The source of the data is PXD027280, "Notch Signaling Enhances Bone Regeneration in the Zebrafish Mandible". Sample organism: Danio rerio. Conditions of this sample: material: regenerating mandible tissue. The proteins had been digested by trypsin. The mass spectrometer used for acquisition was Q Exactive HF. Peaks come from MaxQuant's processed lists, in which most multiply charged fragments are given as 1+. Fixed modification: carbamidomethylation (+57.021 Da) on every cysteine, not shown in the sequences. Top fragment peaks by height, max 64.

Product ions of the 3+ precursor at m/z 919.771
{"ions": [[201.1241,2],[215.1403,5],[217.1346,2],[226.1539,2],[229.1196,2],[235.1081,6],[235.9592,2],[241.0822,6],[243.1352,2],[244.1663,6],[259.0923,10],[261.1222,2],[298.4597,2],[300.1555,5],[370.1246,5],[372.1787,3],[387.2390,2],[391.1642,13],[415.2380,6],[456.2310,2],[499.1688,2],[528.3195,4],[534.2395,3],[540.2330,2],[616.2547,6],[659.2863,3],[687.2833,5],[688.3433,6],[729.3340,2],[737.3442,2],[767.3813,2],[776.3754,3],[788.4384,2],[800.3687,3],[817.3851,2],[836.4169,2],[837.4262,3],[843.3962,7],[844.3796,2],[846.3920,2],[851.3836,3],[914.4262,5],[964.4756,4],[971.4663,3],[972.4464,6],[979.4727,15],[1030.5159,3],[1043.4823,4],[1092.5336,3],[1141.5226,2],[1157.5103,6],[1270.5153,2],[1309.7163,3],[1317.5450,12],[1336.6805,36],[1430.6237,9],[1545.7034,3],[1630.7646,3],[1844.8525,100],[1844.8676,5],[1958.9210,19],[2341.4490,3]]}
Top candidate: GIEEEEILPGFILCNAENLCHSGR - very high
Modified residues: only the fixed ones
Elemental formula: C117H185N33O40S2
Monoisotopic mass: 2756.2898 Da
Intensity explained: 53%
Backbone bonds with an ion: 10 of 23
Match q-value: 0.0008
Protein match: Eukaryotic peptide chain release factor GTP-binding subunit ERF3A (gspt1, Q68EH0)
Position in protein: 433-456
Precursor neutral mass: 2756.291 Da
Residues the ladder does not order: G1-E3, P9-I12, N15-E17, N18-L19, H21-R24
Ion assignments: 456.2310 y4, 616.2547 y5, 843.3962 y7, 1157.5103 y10, 1317.5450 y11, 1430.6237 y12, 1844.8525 y16, 979.4727 y17 2+, 300.1555 b3, 687.2833 b6, 800.3687 b7, 914.4262 y16-NH3 2+, 540.2330 b5-H2O, 659.2863 a6, 215.1403 IE-CO internal, 241.0822 EE-H2O internal, 243.1352 IE internal, 259.0923 EE internal, 372.1787 IEE internal, 528.3195 PGFIL internal